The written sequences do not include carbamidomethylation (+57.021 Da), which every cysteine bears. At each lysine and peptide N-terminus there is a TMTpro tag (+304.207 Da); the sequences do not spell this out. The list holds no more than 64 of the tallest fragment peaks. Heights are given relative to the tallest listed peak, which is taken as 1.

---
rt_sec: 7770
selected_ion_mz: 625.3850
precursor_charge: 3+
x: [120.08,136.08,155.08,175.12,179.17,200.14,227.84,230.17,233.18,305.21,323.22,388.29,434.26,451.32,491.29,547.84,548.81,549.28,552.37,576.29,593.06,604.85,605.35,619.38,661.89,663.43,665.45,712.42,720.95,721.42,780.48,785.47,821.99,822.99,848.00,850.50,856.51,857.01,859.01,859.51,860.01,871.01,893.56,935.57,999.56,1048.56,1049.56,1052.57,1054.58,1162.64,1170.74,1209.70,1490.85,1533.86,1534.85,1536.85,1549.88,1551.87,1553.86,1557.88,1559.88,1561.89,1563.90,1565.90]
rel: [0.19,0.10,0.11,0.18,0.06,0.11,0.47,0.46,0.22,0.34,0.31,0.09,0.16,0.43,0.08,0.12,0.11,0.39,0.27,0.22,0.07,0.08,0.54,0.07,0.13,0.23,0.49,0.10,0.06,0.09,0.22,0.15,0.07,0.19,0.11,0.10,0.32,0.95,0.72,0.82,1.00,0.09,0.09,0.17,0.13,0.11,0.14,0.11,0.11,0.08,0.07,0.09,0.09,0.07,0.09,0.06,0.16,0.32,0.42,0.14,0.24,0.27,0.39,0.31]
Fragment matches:
305.21 → intact tag
434.26 → b_1
451.32 → y_1
491.29 → b_3 2+
547.84 → b_4 2+
549.28 → b_2
552.37 → y_2
605.35 → b_5 2+
619.38 → prec-H2O 3+
661.89 → b_6 2+
663.43 → y_6 2+
665.45 → y_3
712.42 → b_7 2+
720.95 → y_7 2+
780.48 → y_4
893.56 → y_5
1209.70 → b_5
Top candidate: EDKLDLTK
Conf.: 0.99
Competing matches: -
Chemical formula: C65[13C]21H147N13[15N]6O25; Mass error: -0.6 ppm; Share of listed intensity explained: 26%; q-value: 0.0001; Protein: HIRA-interacting protein 3 (HIRIP3, Q9BW71); Protein positions: 70-77; Order not shown by the fragments: none

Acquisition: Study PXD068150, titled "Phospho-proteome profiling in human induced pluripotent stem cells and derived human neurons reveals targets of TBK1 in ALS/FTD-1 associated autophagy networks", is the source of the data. Species of origin: Homo sapiens. Experimental condition: method: TMTpro 18-plex, Orbitrap HCD MS2. Proteins were subjected to digestion with trypsin. These are HCD spectra.